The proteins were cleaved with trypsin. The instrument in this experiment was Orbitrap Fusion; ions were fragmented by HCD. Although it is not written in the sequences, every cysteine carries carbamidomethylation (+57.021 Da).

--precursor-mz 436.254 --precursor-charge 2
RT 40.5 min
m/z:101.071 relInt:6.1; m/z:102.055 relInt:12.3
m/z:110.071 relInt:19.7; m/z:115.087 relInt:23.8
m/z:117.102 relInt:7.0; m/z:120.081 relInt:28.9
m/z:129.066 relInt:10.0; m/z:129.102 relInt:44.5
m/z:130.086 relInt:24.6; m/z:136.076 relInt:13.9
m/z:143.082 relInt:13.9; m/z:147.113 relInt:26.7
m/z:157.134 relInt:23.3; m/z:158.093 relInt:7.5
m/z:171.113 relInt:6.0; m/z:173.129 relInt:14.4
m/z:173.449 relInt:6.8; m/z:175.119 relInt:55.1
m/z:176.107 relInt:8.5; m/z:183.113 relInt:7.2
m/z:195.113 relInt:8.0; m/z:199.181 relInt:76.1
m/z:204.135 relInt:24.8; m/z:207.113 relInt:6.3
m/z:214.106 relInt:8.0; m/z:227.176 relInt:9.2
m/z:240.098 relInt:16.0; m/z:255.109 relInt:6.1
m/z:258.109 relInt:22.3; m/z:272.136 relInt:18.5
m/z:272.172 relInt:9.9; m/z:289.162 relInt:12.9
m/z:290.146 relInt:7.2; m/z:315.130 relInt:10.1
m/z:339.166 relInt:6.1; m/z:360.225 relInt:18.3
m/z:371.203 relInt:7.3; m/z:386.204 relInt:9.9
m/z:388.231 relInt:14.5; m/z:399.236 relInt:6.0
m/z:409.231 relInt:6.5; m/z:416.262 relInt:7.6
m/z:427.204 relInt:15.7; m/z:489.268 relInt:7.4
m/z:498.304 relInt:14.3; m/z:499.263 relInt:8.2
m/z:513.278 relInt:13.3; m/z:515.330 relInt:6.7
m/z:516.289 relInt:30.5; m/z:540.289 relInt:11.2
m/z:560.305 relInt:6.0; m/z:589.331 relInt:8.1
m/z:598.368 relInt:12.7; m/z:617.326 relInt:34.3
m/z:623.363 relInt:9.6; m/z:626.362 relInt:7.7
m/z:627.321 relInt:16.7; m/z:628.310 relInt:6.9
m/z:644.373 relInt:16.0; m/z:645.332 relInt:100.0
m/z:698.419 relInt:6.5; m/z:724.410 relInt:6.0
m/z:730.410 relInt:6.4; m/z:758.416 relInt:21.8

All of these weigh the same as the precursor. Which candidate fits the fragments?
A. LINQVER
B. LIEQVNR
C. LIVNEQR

Answer: B

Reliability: 99%
Peak identities:
m/z 175.119: y1 +R
m/z 289.162: y2 +N
m/z 388.231: y3 +V
m/z 516.289: y4 +Q
m/z 645.332: y5 +E
m/z 758.416: y6 +I
m/z 227.176: b2 +LI
m/z 158.093: y1-NH3
m/z 272.136: y2-NH3
m/z 371.203: y3-NH3
m/z 499.263: y4-NH3
m/z 627.321: y5-H2O
m/z 628.310: y5-NH3
m/z 199.181: a2
m/z 101.071: immonium Q
m/z 102.055: immonium E
Likely also present: AALGAEGVGK, charge 2, m/z 436.75; its peaks: b2 143.082, y1 147.113, y2 204.135, y4 360.225, y5 489.268, y6 560.305, y7 617.326, y8 730.410